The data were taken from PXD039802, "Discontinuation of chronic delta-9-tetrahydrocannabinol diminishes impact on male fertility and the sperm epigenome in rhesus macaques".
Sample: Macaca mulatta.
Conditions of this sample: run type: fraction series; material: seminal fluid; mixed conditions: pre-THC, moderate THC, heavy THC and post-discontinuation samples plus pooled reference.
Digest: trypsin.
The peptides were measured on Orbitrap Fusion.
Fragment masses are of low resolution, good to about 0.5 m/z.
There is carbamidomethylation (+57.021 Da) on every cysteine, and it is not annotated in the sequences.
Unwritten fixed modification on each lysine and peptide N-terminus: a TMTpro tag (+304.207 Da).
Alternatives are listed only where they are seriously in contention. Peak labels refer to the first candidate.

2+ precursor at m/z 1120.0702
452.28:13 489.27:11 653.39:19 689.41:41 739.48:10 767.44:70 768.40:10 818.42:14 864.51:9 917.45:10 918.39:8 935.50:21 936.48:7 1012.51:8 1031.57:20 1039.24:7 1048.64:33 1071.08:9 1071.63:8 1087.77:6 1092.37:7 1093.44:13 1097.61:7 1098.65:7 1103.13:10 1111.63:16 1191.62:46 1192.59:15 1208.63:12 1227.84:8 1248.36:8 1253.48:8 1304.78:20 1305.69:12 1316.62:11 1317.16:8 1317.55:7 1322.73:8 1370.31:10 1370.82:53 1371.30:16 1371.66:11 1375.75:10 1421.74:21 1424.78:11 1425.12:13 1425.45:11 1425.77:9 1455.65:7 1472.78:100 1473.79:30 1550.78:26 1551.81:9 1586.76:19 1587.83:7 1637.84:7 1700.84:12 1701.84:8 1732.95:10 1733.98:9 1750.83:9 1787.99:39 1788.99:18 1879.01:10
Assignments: {"y3": 489.27, "y5": 689.41, "y6": 818.42, "y9": 1191.62, "y11": 1375.75, "y12": 1472.78, "y13": 1586.76, "y14": 1700.84, "y15": 1787.99, "b1": 452.28, "b3": 653.39, "b4": 767.44, "b5": 864.51, "b6": 935.50, "b7": 1048.64, "b8": 1208.63, "b9": 1322.73, "b10": 1421.74, "b11": 1550.78, "b12": 1637.84, "b13": 1750.83, "b14": 1879.01, "y12-NH3": 1455.65, "b13-H2O": 1732.95, "a4": 739.48, "y7 or b6-H2O": 917.45, "y8 or b7-NH3": 1031.57, "y10 or b9-H2O": 1304.78, "b4 13C": 768.40, "b6 13C": 936.48, "y9 13C": 1192.59, "y12 13C": 1473.79, "b11 13C": 1551.81, "y13 13C": 1587.83, "y14 13C": 1701.84, "b13-H2O 13C": 1733.98, "y15 13C": 1788.99}
Possible sequences:
* FSNNPALCNVESIQWR (99%)
Molecular formula: C92[13C]7H152N26[15N]2O29S
Monoisotopic mass: 2238.1176 Da
Matched intensity: 71%
Backbone bonds with an ion: 14 of 15
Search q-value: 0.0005
From protein: Epidermal growth factor receptor (EGFR, P55245)
Position in protein: 150-165
Order not fixed by the main ion series: W15-R16